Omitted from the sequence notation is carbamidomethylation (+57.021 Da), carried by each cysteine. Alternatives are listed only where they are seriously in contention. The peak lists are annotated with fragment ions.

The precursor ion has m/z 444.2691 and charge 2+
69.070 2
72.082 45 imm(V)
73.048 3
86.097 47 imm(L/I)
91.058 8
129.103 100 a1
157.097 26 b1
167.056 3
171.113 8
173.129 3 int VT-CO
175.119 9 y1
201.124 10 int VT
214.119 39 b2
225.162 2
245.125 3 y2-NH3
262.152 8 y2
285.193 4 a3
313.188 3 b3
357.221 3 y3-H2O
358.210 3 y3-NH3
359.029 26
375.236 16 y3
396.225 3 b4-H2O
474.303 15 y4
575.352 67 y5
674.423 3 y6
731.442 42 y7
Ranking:
- (carb)-IGVTVLSR (low, 45%)
- (carb)-LGVTVLSR (low, 45%)
Leucine and isoleucine cannot be told apart here.

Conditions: The sample originates from Homo sapiens. Experimental condition: material: cell lysate GST pull-down; extract: GST affinity purification, tryptic peptides. Peptides were generated by digestion with trypsin. Instrument: Q Exactive, HCD.